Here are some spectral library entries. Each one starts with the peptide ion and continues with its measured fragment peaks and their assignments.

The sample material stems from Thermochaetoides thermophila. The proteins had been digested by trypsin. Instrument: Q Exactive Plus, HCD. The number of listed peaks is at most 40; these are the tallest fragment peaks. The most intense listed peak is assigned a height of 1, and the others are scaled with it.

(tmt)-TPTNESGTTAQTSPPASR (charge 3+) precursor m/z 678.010
> 173.4691, Intensität 0.334
> 185.0920, Intensität 0.216
> 212.1032, Intensität 0.120
> 227.1547, Intensität 0.115
> 230.1698, Intensität 0.142 = intact tag
> 242.1132, Intensität 0.119
> 264.1501, Intensität 0.135 = y5++
> 331.2176, Intensität 0.219 = b1+
> 376.2750, Intensität 0.139
> 409.2430, Intensität 0.128
> 430.2426, Intensität 0.167 = y4+
> 473.3286, Intensität 0.981
> 493.2873, Intensität 0.325
> 510.2661, Intensität 0.118 = y5-NH3+
> 527.2941, Intensität 0.560 = y5+
> 528.8061, Intensität 0.329
> 541.7710, Intensität 0.175
> 585.8286, Intensität 0.246
> 586.3292, Intensität 0.248
> 614.3267, Intensität 0.420 = y6+
> 636.8403, Intensität 0.155
> 643.3597, Intensität 0.402 = b4+
> 662.3689, Intensität 0.133
> 688.4205, Intensität 0.276
> 690.3636, Intensität 0.531
> 715.3738, Intensität 0.598 = y7+
> 733.4033, Intensität 0.131
> 761.4005, Intensität 1.000
> 770.3918, Intensität 0.646
> 772.4036, Intensität 0.400 = b5+
> 817.4789, Intensität 0.340
> 826.4091, Intensität 0.145 = y8-NH3+
> 841.4291, Intensität 0.177 = b6-H2O+
> 843.4315, Intensität 0.393 = y8+
> 859.4391, Intensität 0.248 = b6+
> 914.4686, Intensität 0.250 = y9+
> 916.4578, Intensität 0.320 = b7+
> 942.4758, Intensität 0.169
> 1017.5135, Intensität 0.130 = b8+
> 1043.5250, Intensität 0.153
Probability correct: 0.99

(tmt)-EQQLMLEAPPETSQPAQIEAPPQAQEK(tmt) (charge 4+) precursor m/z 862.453
> 104.0529, Intensität 0.096 = imm(M)
> 110.0714, Intensität 0.090
> 120.0809, Intensität 0.133
> 136.0757, Intensität 0.239
> 141.1024, Intensität 0.097 = internal AP-CO
> 169.0973, Intensität 0.137 = internal AP
> 173.4631, Intensität 0.138
> 173.4727, Intensität 0.127
> 175.1189, Intensität 0.086
> 226.1187, Intensität 0.102 = internal QP
> 230.1704, Intensität 0.303 = intact tag
> 243.1340, Intensität 0.128 = internal LE
> 248.1810, Intensität 0.245
> 297.1560, Intensität 0.279 = internal QPA
> 323.1718, Intensität 0.088 = internal PPQ
> 324.1553, Intensität 0.088 = internal PPE
> 364.7109, Intensität 0.165
> 376.2758, Intensität 0.350 = y1+
> 430.2316, Intensität 0.113
> 465.2670, Intensität 0.127 = y6++
> 505.3181, Intensität 0.150 = y2+
> 513.7933, Intensität 1.000 = y7++
> 587.3300, Intensität 0.098
> 615.3303, Intensität 0.292 = b3+
> 622.2841, Intensität 0.109
> 633.3784, Intensität 0.146 = y3+
> 640.2963, Intensität 0.265 = internal PPETSQ
> 704.4158, Intensität 0.198 = y4+
> 728.4160, Intensität 0.565 = b4+
> 832.4727, Intensität 0.087 = y5+
> 859.4564, Intensität 0.719 = b5+
> 929.5287, Intensität 0.385 = y6+
> 936.4436, Intensität 0.196
> 972.5434, Intensität 0.259 = b6+
> 1026.5807, Intensität 0.890 = y7+
> 1097.6213, Intensität 0.127 = y8+
> 1101.5854, Intensität 0.458 = b7+
> 1138.0950, Intensität 0.151 = y19++
> 1172.6199, Intensität 0.563 = b8+
> 1226.6589, Intensität 0.131 = y9+
Probability correct: 0.99

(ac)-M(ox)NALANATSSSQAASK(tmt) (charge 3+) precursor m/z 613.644
> 110.0712, Intensität 0.112
> 136.0755, Intensität 0.053
> 158.0924, Intensität 0.148 = internal NA-CO
> 162.0583, Intensität 0.059 = a1+
> 173.4637, Intensität 0.192
> 173.4733, Intensität 0.106
> 175.1189, Intensität 0.089
> 186.0874, Intensität 0.279 = internal NA
> 190.0533, Intensität 0.919 = b1+
> 216.0975, Intensität 0.083 = internal SQ
> 230.1702, Intensität 0.272 = intact tag
> 240.0974, Intensität 0.083 = b2-CH4SO+
> 248.1806, Intensität 0.154
> 257.1242, Intensität 0.079 = internal ANA
> 287.1347, Intensität 0.068 = internal NAT
> 299.1715, Intensität 0.171 = internal NAL
> 304.0961, Intensität 0.776 = b2+
> 311.1352, Intensität 0.089 = b3-CH4SO+
> 343.2091, Intensität 0.051
> 347.1385, Intensität 0.067 = a3+
> 370.2073, Intensität 0.077 = internal NALA
> 375.1332, Intensität 0.859 = b3+
> 376.2755, Intensität 0.462 = y1+
> 443.1949, Intensität 0.067
> 462.3040, Intensität 0.049
> 463.3080, Intensität 0.891 = y2+
> 473.3299, Intensität 0.105
> 488.2174, Intensität 0.165 = b4+
> 534.3453, Intensität 1.000 = y3+
> 565.3182, Intensität 0.075
> 582.8289, Intensität 0.055
> 596.3631, Intensität 0.056
> 605.3825, Intensität 0.751 = y4+
> 716.4142, Intensität 0.093 = y5-NH3+
> 733.4426, Intensität 0.159 = y5+
> 744.3360, Intensität 0.105 = b7+
> 820.4749, Intensität 0.175 = y6+
> 907.5051, Intensität 0.149 = y7+
> 994.5405, Intensität 0.207 = y8+
> 1095.5908, Intensität 0.102 = y9+
Probability correct: 0.99

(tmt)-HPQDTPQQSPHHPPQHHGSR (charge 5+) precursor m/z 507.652
> 110.0713, Intensität 0.896 = imm(H)
> 115.0866, Intensität 0.174
> 173.4645, Intensität 0.221
> 173.4740, Intensität 0.090
> 175.1188, Intensität 0.074 = y1+
> 176.1597, Intensität 0.070
> 198.1237, Intensität 0.091 = internal PQ-CO
> 207.1245, Intensität 0.073 = internal PH-CO
> 226.1187, Intensität 0.270 = internal PQ
> 228.6191, Intensität 0.138 = y4++
> 230.1700, Intensität 0.463 = intact tag
> 235.1189, Intensität 0.260 = internal PH
> 241.1579, Intensität 0.152
> 275.1247, Intensität 0.094 = internal HH
> 282.6762, Intensität 0.141
> 296.6738, Intensität 0.111 = b3++
> 319.1721, Intensität 0.267 = y3+
> 339.2339, Intensität 0.277 = a1+
> 341.1448, Intensität 0.111 = internal PQD
> 354.1883, Intensität 0.214 = b4++
> 367.2289, Intensität 1.000 = b1+
> 372.1768, Intensität 0.096 = internal PHH
> 395.7057, Intensität 0.071 = b5-H2O++
> 404.7112, Intensität 0.156 = b5++
> 409.7038, Intensität 0.208 = y7++
> 420.9935, Intensität 0.131
> 442.1897, Intensität 0.070 = internal PQDT
> 456.2313, Intensität 0.252 = y4+
> 458.2308, Intensität 0.549 = y8++
> 461.7500, Intensität 0.085
> 526.7615, Intensität 0.113 = y9++
> 593.2900, Intensität 0.162 = y5+
> 643.8173, Intensität 0.081 = y11++
> 675.3208, Intensität 0.083 = internal PQQSPH
> 707.3693, Intensität 0.152 = b4+
> 742.8547, Intensität 0.089 = y13-NH3++
> 808.4175, Intensität 0.126 = b5+
> 818.4025, Intensität 0.230 = y7+
> 915.4548, Intensität 0.831 = y8+
> 1052.5170, Intensität 0.085 = y9+
Probability correct: 0.99

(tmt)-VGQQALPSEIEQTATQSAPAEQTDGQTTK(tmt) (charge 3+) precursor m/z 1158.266
> 136.0753, Intensität 0.102
> 138.0547, Intensität 0.125
> 168.0653, Intensität 0.065
> 169.0968, Intensität 0.085 = internal AP
> 173.4668, Intensität 0.644
> 204.0864, Intensität 0.086
> 212.1029, Intensität 0.069 = internal QT-H2O
> 230.1132, Intensität 0.063 = internal QT
> 230.1704, Intensität 0.283 = intact tag
> 248.1808, Intensität 0.140
> 296.1242, Intensität 0.066 = internal PSE-H2O
> 314.1342, Intensität 0.076 = internal PSE
> 370.1729, Intensität 0.073
> 376.2763, Intensität 0.214 = y1+
> 426.1974, Intensität 0.063 = internal PAEQ
> 477.3242, Intensität 0.086 = y2+
> 578.3704, Intensität 0.147 = y3+
> 642.3799, Intensität 0.096 = b4+
> 684.3191, Intensität 0.076 = internal PSEIEQ
> 713.4144, Intensität 0.328 = b5+
> 763.4517, Intensität 0.293 = y5+
> 767.3568, Intensität 0.068
> 793.4052, Intensität 0.065
> 796.9290, Intensität 0.101
> 798.5043, Intensität 0.089 = a6+
> 826.5000, Intensität 1.000 = b6+
> 878.4781, Intensität 0.107 = y6+
> 893.4949, Intensität 0.135
> 979.5265, Intensität 0.177 = y7+
> 1107.5852, Intensität 0.113 = y8+
> 1139.6274, Intensität 0.266 = b9+
> 1162.1398, Intensität 0.092
> 1252.7109, Intensität 0.193 = b10+
> 1381.7571, Intensität 0.131 = b11+
> 1386.6904, Intensität 0.070
> 1404.7213, Intensität 0.550 = y11+
> 1475.7510, Intensität 0.099 = y12+
> 1509.8077, Intensität 0.088 = b12+
> 1562.7880, Intensität 0.070 = y13+
> 1933.1978, Intensität 0.081
Probability correct: 0.99